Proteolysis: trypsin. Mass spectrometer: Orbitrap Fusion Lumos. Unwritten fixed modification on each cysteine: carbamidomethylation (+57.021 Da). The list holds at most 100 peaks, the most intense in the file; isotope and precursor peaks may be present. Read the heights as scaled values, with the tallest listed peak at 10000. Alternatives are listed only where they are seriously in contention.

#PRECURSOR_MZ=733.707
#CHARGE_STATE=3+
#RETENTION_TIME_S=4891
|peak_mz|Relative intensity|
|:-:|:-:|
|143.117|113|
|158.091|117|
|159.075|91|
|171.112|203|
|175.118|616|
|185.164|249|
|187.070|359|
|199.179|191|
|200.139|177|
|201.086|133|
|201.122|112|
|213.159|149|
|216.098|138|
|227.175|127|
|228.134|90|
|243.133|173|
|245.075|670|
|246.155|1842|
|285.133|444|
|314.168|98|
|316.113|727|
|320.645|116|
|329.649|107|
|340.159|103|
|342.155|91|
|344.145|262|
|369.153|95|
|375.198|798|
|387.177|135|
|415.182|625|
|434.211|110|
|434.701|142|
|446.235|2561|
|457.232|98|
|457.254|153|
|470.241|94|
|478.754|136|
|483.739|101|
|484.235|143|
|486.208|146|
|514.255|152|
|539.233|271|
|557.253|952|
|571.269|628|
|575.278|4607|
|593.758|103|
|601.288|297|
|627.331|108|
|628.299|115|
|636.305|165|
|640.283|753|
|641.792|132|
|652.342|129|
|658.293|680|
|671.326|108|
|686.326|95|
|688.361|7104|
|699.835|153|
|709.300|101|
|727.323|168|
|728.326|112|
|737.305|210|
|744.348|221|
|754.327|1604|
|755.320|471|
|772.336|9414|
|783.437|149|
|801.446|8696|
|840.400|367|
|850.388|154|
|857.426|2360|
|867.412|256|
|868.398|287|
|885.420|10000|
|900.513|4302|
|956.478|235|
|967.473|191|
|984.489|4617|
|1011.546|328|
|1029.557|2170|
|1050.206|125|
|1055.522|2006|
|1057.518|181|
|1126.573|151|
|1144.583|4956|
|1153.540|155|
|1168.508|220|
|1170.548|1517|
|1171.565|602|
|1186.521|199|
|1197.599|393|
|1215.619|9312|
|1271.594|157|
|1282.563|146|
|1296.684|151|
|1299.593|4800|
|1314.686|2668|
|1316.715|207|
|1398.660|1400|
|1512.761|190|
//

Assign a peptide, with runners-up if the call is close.
FHGGSATNIVADEVILEAEAR (99%)

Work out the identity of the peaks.
int VA-CO 143.117; y1-NH3 158.091; int SA 159.075; int VA 171.112; y1 175.118; int IV-CO 185.164; int AD 187.070; int IL-CO 199.179; int NI-CO 200.139; int EA 201.086; int IV 213.159; int TN 216.098; int IL 227.175; int NI 228.134; int LE 243.133; int DE 245.075; y2 246.155; b2 285.133; int LEA 314.168; int ADE 316.113; b7-H2O^2 320.645; b7^2 329.649; b3 342.155; int DEV 344.145; y3 375.198; int VADE 415.182; b9-H2O^2 434.211; b9-NH3^2 434.701; y4 446.235; int DEVI 457.232; b10-H2O^2 483.739; b10-NH3^2 484.235; b5 486.208; b6-H2O 539.233; y5 575.278; b7-H2O 640.283; b13-NH3^2 641.792; b7 658.293; y6 688.361; b14^2 699.835; b8-H2O 754.327; b8 772.336; y7-H2O 783.437; y7 801.446; a9 857.426; b9-H2O 867.412; b9-NH3 868.398; b9 885.420; y8 900.513; b10 984.489; y9-H2O 1011.546; y9 1029.557; b11 1055.522; y10-H2O 1126.573; y10 1144.583; b12 1170.548; y11-H2O 1197.599; y11 1215.619; a13 1271.594; b13-NH3 1282.563; y12-H2O 1296.684; b13 1299.593; y12 1314.686; b14 1398.660

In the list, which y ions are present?
y1, y2, y3, y4, y5, y6, y7, y8, y9, y10, y11 and y12.

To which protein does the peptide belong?
Peptidase M20 dimerisation domain-containing protein (QU38_09375, A0AA40JNG5), residues 232 to 252 (shared; other genes: 6).

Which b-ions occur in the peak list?
b2, b3, b5, b7, b8, b9, b10, b11, b12, b13 and b14.

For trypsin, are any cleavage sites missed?
No missed cleavages.